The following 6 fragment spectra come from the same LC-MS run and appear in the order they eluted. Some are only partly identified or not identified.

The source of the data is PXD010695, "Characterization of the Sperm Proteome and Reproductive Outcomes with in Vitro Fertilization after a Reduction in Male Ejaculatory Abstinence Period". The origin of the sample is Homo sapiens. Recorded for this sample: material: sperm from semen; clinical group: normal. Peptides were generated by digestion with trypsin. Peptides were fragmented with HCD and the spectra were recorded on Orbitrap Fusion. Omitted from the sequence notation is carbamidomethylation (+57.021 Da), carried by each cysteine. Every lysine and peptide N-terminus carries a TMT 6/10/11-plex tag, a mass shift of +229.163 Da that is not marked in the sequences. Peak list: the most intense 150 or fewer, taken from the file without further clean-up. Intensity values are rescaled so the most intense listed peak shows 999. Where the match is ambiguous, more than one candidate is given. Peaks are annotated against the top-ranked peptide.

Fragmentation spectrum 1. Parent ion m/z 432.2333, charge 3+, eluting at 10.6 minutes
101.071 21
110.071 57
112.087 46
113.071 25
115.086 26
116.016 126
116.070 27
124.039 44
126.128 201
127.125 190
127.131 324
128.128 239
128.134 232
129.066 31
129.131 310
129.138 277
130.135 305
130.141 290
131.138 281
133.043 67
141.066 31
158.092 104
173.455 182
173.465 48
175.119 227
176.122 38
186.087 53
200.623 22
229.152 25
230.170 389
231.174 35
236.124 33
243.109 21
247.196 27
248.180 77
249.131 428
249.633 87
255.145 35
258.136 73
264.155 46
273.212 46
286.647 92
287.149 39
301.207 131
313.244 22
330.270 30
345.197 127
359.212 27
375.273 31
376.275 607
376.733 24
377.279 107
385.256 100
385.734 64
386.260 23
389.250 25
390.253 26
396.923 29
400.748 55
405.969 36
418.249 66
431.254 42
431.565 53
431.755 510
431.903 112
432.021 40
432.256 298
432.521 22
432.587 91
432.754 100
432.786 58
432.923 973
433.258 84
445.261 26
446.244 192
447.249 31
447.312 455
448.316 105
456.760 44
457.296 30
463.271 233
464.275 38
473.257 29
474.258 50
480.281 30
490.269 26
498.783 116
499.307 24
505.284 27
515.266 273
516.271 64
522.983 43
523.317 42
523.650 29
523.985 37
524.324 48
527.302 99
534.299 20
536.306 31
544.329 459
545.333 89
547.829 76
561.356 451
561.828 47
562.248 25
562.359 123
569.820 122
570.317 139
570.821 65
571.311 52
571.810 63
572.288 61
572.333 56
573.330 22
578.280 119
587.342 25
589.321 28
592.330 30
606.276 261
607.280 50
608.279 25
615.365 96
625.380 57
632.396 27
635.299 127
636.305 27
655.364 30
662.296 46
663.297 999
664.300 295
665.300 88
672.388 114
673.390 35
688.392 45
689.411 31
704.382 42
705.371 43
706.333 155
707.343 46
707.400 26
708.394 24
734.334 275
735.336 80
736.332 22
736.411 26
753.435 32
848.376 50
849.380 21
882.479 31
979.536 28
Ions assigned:
y1+ 376.275
y2+ 447.312
y3+ 561.356
y4+ 632.396
y5+ 689.411
b1+ 345.197
b2+ 446.244
b3+ 606.276
b4+ 663.297
b5+ 734.334
b6+ 848.376
y3-NH3+ 544.329
y4-NH3+ 615.365
y5-NH3+ 672.388
a2+ 418.249
a3+ 578.280
a4+ 635.299
internal-GA-CO 101.071
internal-GA 129.066
internal-AN-CO 158.092
internal-AN 186.087
internal-GAN 243.109
immonium C(cam) 133.043
tag ion 230.170
tag reporter 126.128
tag reporter 127.125
tag reporter 127.131
tag reporter 128.128
tag reporter 128.134
tag reporter 129.131
tag reporter 129.138
tag reporter 130.135
tag reporter 130.141
tag reporter 131.138
tag ion isotope 231.174
y1+ isotope 377.279
b2+ isotope 447.249
y2+ isotope 448.316
y3-NH3+ isotope 545.333
y3+ isotope 562.359
b3+ isotope 607.280
b3+ 2nd isotope 608.279
a4+ isotope 636.305
b4+ isotope 664.300
b4+ 2nd isotope 665.300
y5-NH3+ isotope 673.390
b5+ isotope 735.336
b6+ isotope 849.380
Candidate: DTCGANAK
Match confidence: 0.99
Cleavages seen: 7 of 7 | Protein: Barrier-to-autointegration factor (BANF1, O75531)

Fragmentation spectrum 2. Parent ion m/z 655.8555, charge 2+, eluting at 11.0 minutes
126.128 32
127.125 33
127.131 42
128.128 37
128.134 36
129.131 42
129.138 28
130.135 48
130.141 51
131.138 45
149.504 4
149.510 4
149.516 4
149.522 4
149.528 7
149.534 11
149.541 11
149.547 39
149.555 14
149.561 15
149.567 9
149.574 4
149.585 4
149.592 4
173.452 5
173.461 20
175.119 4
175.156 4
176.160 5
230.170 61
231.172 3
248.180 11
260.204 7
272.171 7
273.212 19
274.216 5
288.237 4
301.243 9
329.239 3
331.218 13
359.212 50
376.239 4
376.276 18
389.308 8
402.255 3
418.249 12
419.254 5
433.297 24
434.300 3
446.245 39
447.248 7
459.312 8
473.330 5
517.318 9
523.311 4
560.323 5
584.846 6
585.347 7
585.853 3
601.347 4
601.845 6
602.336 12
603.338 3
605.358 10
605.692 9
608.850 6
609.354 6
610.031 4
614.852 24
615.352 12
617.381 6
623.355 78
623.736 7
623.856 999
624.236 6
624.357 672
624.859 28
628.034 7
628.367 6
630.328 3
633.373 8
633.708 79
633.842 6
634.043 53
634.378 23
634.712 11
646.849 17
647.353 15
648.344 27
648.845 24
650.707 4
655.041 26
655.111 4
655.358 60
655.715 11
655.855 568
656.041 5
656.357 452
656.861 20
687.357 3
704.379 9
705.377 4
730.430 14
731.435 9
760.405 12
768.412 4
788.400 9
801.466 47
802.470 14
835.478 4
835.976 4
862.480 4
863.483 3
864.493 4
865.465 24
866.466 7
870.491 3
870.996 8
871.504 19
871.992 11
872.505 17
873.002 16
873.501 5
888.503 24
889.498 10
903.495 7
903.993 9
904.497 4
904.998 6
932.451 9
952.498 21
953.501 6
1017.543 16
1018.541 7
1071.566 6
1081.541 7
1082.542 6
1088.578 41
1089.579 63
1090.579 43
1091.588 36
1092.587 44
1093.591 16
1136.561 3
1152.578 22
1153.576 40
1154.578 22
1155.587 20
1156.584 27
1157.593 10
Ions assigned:
y1+ 376.276
y2+ 523.311
y5+ 768.412
y6+ 865.465
y7+ 952.498
b1+ 359.212
b2+ 446.245
b4+ 630.328
b5+ 687.357
b6+ 788.400
y2-CH4SO+ 459.312
y4-CH4SO+ 617.381
y6-CH4SO+ 801.466
y7-CH4SO+ 888.503
a1+ 331.218
a2+ 418.249
a4+ 602.336
a6+ 760.405
prec-CH4SO++ 623.856
prec-H2O++ 646.849
prec++ 655.855
tag ion 230.170
tag reporter 126.128
tag reporter 127.125
tag reporter 127.131
tag reporter 128.128
tag reporter 128.134
tag reporter 129.131
tag reporter 129.138
tag reporter 130.135
tag reporter 130.141
tag reporter 131.138
tag ion isotope 231.172
a2+ isotope 419.254
b2+ isotope 447.248
a4+ isotope 603.338
prec-CH4SO++ isotope 624.357
prec-CH4SO++ 2nd isotope 624.859
prec-H2O++ isotope 647.353
prec++ isotope 656.357
prec++ 2nd isotope 656.861
y6-CH4SO+ isotope 802.470
y6+ isotope 866.466
y7-CH4SO+ isotope 889.498
y7+ isotope 953.501
Candidate: ESPSGTM(+15.99)K
Match confidence: 0.90
Cleavages seen: 7 of 7 | Protein: Acylamino-acid-releasing enzyme (APEH, P13798)

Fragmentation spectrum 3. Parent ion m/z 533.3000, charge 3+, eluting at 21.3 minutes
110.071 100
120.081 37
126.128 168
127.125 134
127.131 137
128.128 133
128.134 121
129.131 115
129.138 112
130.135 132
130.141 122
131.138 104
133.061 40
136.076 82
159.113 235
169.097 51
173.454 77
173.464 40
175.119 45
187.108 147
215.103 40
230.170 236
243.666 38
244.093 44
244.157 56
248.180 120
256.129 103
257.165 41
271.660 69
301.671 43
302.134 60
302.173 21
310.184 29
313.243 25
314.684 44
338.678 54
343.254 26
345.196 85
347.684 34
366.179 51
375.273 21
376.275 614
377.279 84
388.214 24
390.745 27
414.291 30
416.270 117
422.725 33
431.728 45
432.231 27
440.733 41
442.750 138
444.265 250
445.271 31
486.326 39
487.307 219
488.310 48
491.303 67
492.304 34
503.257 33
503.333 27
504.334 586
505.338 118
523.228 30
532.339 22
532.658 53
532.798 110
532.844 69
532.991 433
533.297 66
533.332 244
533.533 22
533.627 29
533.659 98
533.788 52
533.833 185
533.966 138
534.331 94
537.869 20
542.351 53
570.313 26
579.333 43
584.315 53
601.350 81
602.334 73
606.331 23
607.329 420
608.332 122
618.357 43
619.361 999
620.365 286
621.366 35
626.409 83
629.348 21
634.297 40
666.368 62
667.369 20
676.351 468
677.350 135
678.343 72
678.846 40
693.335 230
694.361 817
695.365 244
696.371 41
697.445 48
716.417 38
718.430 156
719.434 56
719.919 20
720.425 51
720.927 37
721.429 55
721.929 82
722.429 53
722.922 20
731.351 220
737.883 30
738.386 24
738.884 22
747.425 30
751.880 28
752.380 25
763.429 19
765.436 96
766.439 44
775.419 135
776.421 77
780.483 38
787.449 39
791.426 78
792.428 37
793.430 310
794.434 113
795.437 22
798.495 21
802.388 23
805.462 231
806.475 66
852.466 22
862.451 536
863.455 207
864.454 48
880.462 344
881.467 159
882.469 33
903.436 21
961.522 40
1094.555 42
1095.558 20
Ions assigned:
y1+ 376.275
y2+ 504.334
y3+ 619.361
y3++ 310.184
y4+ 718.430
y5+ 805.462
b1+ 345.196
b2+ 444.265
b3+ 607.329
b4+ 694.361
b5+ 793.430
b6+ 880.462
b8+ 1094.555
y2-H2O+ 486.326
y2-NH3+ 487.307
y2-NH3++ 244.157
y3-H2O+ 601.350
y3-NH3+ 602.334
y3-NH3++ 301.671
y5-H2O+ 787.449
b4-H2O+ 676.351
b5-H2O+ 775.419
b6-H2O+ 862.451
b7-H2O+ 961.522
a2+ 416.270
a3+ 579.333
a4+ 666.368
a5+ 765.436
a6+ 852.466
prec+++ 533.297
internal-SV-CO 159.113
internal-SV-H2O 169.097
internal-SV 187.108
internal-VD 215.103
internal-DQ 244.093
internal-SVD 302.134
immonium Y 136.076
tag ion 230.170
tag reporter 126.128
tag reporter 127.125
tag reporter 127.131
tag reporter 128.128
tag reporter 128.134
tag reporter 129.131
tag reporter 129.138
tag reporter 130.135
tag reporter 130.141
tag reporter 131.138
y3-NH3++ isotope 302.173
y1+ isotope 377.279
b2+ isotope 445.271
y2-NH3+ isotope 488.310
y2+ isotope 505.338
prec+++ isotope 533.627
b3+ isotope 608.332
y3+ isotope 620.365
y3+ 2nd isotope 621.366
a4+ isotope 667.369
b4-H2O+ isotope 677.350
b4+ isotope 695.365
b4+ 2nd isotope 696.371
y4+ isotope 719.434
a5+ isotope 766.439
b5-H2O+ isotope 776.421
b5+ isotope 794.434
b5+ 2nd isotope 795.437
b6-H2O+ isotope 863.455
b6-H2O+ 2nd isotope 864.454
b6+ isotope 881.467
b6+ 2nd isotope 882.469
b8+ isotope 1095.558
Candidate: DVYSVSVDQK
Match confidence: 0.99
Cleavages seen: 9 of 9 | Protein: Protein DPCD (DPCD, Q9BVM2)
Apparently also in the isolation window: SVPLATAPMAEQR (3+), giving y1+ 175.119, y4+ 503.257, b4+ 626.409, y5+ 634.297, b5+ 697.445, y6+ 731.351, b6+ 798.495, y7+ 802.388, y8+ 903.436

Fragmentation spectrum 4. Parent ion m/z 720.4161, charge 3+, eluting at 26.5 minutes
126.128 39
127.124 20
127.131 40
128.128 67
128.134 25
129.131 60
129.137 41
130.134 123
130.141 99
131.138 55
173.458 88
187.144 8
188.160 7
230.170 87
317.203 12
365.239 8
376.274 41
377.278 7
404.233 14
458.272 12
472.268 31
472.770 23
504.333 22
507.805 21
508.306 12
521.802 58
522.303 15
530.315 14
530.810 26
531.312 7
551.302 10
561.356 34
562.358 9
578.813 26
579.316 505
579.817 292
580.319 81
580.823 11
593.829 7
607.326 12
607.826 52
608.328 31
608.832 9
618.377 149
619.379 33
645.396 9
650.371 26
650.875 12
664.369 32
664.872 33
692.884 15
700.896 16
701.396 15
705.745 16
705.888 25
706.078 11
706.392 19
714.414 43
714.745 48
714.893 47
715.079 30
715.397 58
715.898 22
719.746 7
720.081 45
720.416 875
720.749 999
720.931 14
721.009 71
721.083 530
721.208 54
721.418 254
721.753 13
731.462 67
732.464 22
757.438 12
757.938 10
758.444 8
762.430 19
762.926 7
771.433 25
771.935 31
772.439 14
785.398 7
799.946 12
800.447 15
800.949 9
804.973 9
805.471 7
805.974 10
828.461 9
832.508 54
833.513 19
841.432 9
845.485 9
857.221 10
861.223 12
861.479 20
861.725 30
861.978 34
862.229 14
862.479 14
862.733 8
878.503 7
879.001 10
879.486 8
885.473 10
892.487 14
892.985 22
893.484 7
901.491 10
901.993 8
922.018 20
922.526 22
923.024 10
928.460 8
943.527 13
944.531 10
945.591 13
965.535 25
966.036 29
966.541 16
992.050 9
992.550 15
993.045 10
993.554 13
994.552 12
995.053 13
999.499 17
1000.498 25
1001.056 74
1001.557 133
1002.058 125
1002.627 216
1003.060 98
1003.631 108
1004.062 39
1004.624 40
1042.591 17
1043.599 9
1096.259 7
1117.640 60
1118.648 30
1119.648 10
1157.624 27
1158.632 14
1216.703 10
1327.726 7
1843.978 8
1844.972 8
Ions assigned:
y1+ 376.274
y2+ 504.333
y5+ 832.508
y6+ 945.591
b8++ 607.826
b9+ 1327.726
b9++ 664.369
b11++ 771.935
b12++ 828.461
b13++ 892.487
y13-H2O++ 878.503
prec-H2O+++ 714.414
prec+++ 720.416
tag ion 230.170
tag reporter 126.128
tag reporter 127.124
tag reporter 127.131
tag reporter 128.128
tag reporter 128.134
tag reporter 129.131
tag reporter 129.137
tag reporter 130.134
tag reporter 130.141
tag reporter 131.138
y1+ isotope 377.278
b8++ isotope 608.328
b8++ 2nd isotope 608.832
b9++ isotope 664.872
prec-H2O+++ isotope 714.745
prec-H2O+++ 2nd isotope 715.079
prec+++ isotope 720.749
prec+++ 2nd isotope 721.083
prec+++ 3rd isotope 721.418
b11++ isotope 772.439
y5+ isotope 833.513
y13-H2O++ isotope 879.001
b13++ isotope 892.985
b13++ 2nd isotope 893.484
Candidate: RQLELESELQSLQK
Match confidence: 0.75

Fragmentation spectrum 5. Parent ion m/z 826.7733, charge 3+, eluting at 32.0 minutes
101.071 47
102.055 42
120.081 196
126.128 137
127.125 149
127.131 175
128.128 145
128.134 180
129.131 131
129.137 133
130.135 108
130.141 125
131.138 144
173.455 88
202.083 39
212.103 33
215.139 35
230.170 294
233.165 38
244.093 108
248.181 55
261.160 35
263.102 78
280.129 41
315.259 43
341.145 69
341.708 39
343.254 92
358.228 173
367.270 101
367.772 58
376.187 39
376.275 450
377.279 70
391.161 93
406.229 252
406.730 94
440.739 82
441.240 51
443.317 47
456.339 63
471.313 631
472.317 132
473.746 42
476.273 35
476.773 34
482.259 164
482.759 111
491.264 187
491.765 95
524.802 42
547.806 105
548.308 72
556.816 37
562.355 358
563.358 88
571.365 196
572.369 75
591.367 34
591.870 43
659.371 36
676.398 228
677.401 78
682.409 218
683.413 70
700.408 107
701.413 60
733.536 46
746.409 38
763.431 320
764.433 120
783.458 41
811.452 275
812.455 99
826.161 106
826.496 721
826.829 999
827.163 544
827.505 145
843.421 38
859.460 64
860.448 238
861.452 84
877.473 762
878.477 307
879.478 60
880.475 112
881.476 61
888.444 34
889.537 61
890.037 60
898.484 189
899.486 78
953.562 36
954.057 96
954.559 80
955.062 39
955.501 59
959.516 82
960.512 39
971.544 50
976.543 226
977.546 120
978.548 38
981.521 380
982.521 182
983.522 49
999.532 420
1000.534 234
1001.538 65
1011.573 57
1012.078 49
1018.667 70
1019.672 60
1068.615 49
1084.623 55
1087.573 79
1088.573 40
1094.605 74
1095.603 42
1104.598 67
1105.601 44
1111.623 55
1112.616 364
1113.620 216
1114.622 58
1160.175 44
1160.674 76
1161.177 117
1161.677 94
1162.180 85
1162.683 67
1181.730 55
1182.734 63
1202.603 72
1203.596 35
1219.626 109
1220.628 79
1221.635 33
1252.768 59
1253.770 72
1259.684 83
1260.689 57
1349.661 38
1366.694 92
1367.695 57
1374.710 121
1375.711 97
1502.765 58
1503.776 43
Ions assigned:
y1+ 376.275
y2+ 562.355
y3+ 676.398
y4+ 763.431
y5+ 877.473
y6+ 976.543
y7+ 1104.598
y8+ 1219.626
y9+ 1366.694
b1+ 358.228
b2+ 471.313
b4+ 682.409
b5+ 811.452
b6+ 898.484
b7+ 999.532
b8+ 1112.616
b9+ 1259.684
b10+ 1374.710
b11+ 1502.765
y3-NH3+ 659.371
y4-NH3+ 746.409
y5-H2O+ 859.460
y5-NH3+ 860.448
y6-NH3+ 959.516
y7-NH3+ 1087.573
y8-NH3+ 1202.603
y9-NH3+ 1349.661
b6-H2O+ 880.475
b7-H2O+ 981.521
b8-H2O+ 1094.605
a2+ 443.317
a5+ 783.458
a8+ 1084.623
internal-NS 202.083
internal-PN 212.103
internal-TL 215.139
internal-LF-CO 233.165
internal-NE 244.093
internal-LF 261.160
internal-FD 263.102
internal-PNE 341.145
internal-LFD 376.187
internal-FDQ 391.161
immonium Q 101.071
immonium E 102.055
immonium F 120.081
tag ion 230.170
tag reporter 126.128
tag reporter 127.125
tag reporter 127.131
tag reporter 128.128
tag reporter 128.134
tag reporter 129.131
tag reporter 129.137
tag reporter 130.135
tag reporter 130.141
tag reporter 131.138
y1+ isotope 377.279
b2+ isotope 472.317
y2+ isotope 563.358
y3+ isotope 677.401
b4+ isotope 683.413
y4+ isotope 764.433
b5+ isotope 812.455
y5-NH3+ isotope 861.452
y5+ isotope 878.477
y5+ 2nd isotope 879.478
b6-H2O+ isotope 881.476
b6+ isotope 899.486
y6-NH3+ isotope 960.512
y6+ isotope 977.546
y6+ 2nd isotope 978.548
b7-H2O+ isotope 982.521
b7-H2O+ 2nd isotope 983.522
b7+ isotope 1000.534
b7+ 2nd isotope 1001.538
y7-NH3+ isotope 1088.573
b8-H2O+ isotope 1095.603
y7+ isotope 1105.601
b8+ isotope 1113.620
b8+ 2nd isotope 1114.622
y8-NH3+ isotope 1203.596
y8+ isotope 1220.628
y8+ 2nd isotope 1221.635
b9+ isotope 1260.689
y9+ isotope 1367.695
b10+ isotope 1375.711
b11+ isotope 1503.776
Candidate: QLPNESTLFDQVNSNWK
Match confidence: 0.99
Cleavages seen: 15 of 16 | Protein: Dynein axonemal heavy chain 2 (DNAH2, Q9P225)

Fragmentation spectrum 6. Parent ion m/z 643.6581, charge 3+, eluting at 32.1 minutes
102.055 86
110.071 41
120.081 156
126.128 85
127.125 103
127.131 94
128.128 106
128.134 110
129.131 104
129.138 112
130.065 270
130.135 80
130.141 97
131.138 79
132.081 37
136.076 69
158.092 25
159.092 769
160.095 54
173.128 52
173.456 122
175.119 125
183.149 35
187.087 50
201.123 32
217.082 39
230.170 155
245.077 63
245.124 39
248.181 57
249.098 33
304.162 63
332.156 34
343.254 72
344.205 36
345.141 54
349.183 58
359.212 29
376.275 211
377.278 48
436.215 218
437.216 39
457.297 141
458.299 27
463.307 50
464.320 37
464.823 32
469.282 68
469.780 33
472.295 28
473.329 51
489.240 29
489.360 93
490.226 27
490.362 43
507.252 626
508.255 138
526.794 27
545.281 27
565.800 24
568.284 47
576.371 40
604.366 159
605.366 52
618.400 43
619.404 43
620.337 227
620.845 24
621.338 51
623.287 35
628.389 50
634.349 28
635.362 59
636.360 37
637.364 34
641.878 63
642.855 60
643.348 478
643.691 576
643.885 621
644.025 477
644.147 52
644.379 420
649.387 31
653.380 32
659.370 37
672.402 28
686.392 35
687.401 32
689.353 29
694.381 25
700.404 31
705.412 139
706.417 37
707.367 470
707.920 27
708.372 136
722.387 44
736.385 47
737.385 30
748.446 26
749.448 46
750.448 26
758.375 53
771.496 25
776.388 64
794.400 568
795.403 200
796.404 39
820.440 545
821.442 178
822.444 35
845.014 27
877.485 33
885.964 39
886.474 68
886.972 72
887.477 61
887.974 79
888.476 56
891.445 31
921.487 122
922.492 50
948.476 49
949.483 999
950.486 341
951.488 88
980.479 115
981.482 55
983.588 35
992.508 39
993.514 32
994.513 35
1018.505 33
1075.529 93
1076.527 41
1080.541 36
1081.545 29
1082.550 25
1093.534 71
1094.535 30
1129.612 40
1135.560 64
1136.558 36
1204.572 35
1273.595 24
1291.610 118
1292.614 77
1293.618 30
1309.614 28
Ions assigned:
y1+ 175.119
y3+ 349.183
y4+ 436.215
y5+ 507.252
y6+ 620.337
y7+ 707.367
y8+ 794.400
y9+ 980.479
b1+ 343.254
b2+ 457.297
b3+ 604.366
b4+ 705.412
b5+ 820.440
b6+ 949.483
b7+ 1135.560
b9+ 1309.614
y1-NH3+ 158.092
y2-NH3+ 245.124
y3-NH3+ 332.156
y5-H2O+ 489.240
y5-NH3+ 490.226
y7-H2O+ 689.353
y8-H2O+ 776.388
b8-H2O+ 1204.572
b9-H2O+ 1291.610
a3+ 576.371
a6+ 921.487
internal-SI-CO 173.128
internal-SI 201.123
internal-TD 217.082
internal-DE 245.077
immonium E 102.055
immonium F 120.081
immonium W 159.092
tag ion 230.170
tag reporter 126.128
tag reporter 127.125
tag reporter 127.131
tag reporter 128.128
tag reporter 128.134
tag reporter 129.131
tag reporter 129.138
tag reporter 130.135
tag reporter 130.141
tag reporter 131.138
immonium W isotope 160.095
y4+ isotope 437.216
b2+ isotope 458.299
y5+ isotope 508.255
b3+ isotope 605.366
y6+ isotope 621.338
b4+ isotope 706.417
y7+ isotope 708.372
y8+ isotope 795.403
y8+ 2nd isotope 796.404
b5+ isotope 821.442
b5+ 2nd isotope 822.444
a6+ isotope 922.492
b6+ isotope 950.486
b6+ 2nd isotope 951.488
y9+ isotope 981.482
b7+ isotope 1136.558
b9-H2O+ isotope 1292.614
b9-H2O+ 2nd isotope 1293.618
Candidate: LNFTDEWSSIASSSR
Match confidence: 0.99
Cleavages seen: 13 of 14 | Protein: DDB1- and CUL4-associated factor 6 (DCAF6, Q58WW2)